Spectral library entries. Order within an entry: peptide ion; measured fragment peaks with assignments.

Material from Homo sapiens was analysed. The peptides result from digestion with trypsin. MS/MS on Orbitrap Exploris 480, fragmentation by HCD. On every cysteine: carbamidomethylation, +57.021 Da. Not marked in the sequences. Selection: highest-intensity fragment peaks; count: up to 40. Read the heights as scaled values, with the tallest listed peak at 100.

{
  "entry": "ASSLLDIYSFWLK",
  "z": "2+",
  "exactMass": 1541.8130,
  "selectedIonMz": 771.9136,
  "productMz": [120.08,129.10,130.09,131.08,136.08,147.11,159.08,159.09,173.13,175.12,183.15,187.14,199.18,201.12,210.09,228.10,228.59,229.12,242.11,246.11,260.20,270.15,313.19,331.20,341.18,359.19,421.19,446.28,461.20,470.22,593.34,608.27,680.38,812.36,843.44,931.51,956.52,1071.55,1184.63,1202.63],
  "h": [62,35,16,17,34,37,21,33,46,14,13,12,14,42,42,94,12,17,40,23,24,15,28,18,60,14,14,46,13,12,20,17,36,13,59,13,40,100,62,20],
  "assignment": ["immonium F","y1-18","y1-17","a2","immonium Y","y1","b2","immonium W","internal-SL-28","","","","","internal-SL","","b3-18","","internal-LD","","b3","y2","","","a4","b4-18","b4","internal-SFW","y3","","","y4","","y5","","y6","","y7","y8","y9",""]
}
Probability correct: 0.99

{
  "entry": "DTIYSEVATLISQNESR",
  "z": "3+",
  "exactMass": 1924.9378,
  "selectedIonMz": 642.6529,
  "productMz": [120.08,129.10,136.08,144.07,147.11,159.09,173.13,175.12,187.14,189.09,199.07,199.18,201.12,215.14,216.10,217.08,228.58,235.11,262.15,312.16,330.17,362.13,380.15,493.23,505.24,561.25,586.33,616.27,625.38,626.36,633.29,691.29,720.33,746.37,808.37,833.41,946.50,1047.54,1100.57,1118.58],
  "h": [25,8,24,10,5,5,5,19,7,19,11,8,8,6,5,28,9,5,11,26,10,7,5,6,14,6,6,6,6,5,22,6,100,6,6,61,15,18,5,15],
  "assignment": ["","","immonium Y","","","","internal-IS-28","y1","internal-TI-28","a2","b2-18","","internal-IS","internal-TI","internal-SQ","b2","","","y2","b3-18","b3","internal-YSE-18","internal-YSE","b4","y4","","","y5-17","","","y5","b6-18","y6","","b7","y7","y8","y9","y10-18","y10"]
}
Probability correct: 0.99

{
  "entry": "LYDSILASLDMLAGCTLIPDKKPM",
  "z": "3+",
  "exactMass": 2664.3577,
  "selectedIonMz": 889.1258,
  "productMz": [120.08,129.10,136.08,147.11,159.09,173.13,183.15,201.12,211.14,228.13,228.58,230.08,247.11,249.16,265.12,277.16,298.14,316.15,341.18,358.14,375.21,392.18,461.20,469.28,479.21,500.27,503.30,715.38,828.46,981.00,1037.54,1038.05,1115.58,1228.64,1259.66,1309.69,1323.67,1330.69,1739.92,1740.90],
  "h": [64,50,100,14,16,18,21,21,24,19,22,16,38,72,16,30,19,19,32,14,20,21,30,60,21,18,18,84,14,21,15,23,15,15,32,18,33,30,18,14],
  "assignment": ["","","immonium Y","","","internal-SI-28","internal-IP-28","internal-SI","internal-IP","","","","y2","a2","","b2","internal-DSI-18","internal-DSI","internal-PDK","","y3","b3","b4-18","internal-PDKK","b4","","y4","y6","y7","y18^2+","y19^2+","y19^2+ isotope","","","y11","","","y12","",""]
}
Probability correct: 0.99